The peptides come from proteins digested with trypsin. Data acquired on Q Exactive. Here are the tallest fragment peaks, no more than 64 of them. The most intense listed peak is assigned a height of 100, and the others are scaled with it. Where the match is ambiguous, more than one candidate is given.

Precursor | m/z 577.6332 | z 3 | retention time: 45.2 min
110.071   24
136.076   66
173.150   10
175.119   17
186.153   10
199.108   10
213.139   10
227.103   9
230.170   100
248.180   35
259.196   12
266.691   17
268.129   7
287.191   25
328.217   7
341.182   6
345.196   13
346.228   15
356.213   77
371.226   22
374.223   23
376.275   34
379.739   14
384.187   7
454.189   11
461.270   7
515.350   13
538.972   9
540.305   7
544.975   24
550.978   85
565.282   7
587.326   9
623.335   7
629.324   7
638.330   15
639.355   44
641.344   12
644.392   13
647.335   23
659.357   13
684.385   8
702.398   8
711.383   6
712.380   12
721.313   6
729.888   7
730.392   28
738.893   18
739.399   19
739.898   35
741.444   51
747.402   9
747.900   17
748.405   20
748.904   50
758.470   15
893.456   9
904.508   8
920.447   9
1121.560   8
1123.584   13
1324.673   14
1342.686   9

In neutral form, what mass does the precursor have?
1729.878 Da, the result of (m/z minus 1.00728) times 3.

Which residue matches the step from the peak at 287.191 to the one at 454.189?
That is a gap of 166.998, so it matches serine (S) with phosphorylation (residue mass 166.998).

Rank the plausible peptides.
(+229.16)-GS(+79.97)PTSAYPERK(+229.16)
How sure: firm
Runners-up: nothing close

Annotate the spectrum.
136.076 -> immonium Y; 230.170 -> tag ion; 259.196 -> a1; 266.691 -> y2(2+); 287.191 -> b1; 356.213 -> b2-H3PO4; 371.226 -> y4-NH3(2+); 376.275 -> y1; 379.739 -> y4(2+); 454.189 -> b2; 461.270 -> y5(2+); 515.350 -> y2-NH3; 540.305 -> y7(2+); 544.975 -> p-H3PO4(3+); 629.324 -> b10-H3PO4(2+); 639.355 -> y9(2+); 641.344 -> b5-H3PO4; 644.392 -> y3-NH3; 712.380 -> b6-H3PO4; 721.313 -> b5-H2O; 741.444 -> y4-NH3; 758.470 -> y4; 904.508 -> y5-NH3

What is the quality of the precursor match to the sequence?
Theoretical m/z = 577.6341, thus error = -1.6 ppm.

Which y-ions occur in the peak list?
y1, y2, y4, y5, y7 and y9.

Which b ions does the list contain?
b1 and b2.

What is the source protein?
Protein FAM83H (FAM83H, Q6ZRV2), residues 869 to 879.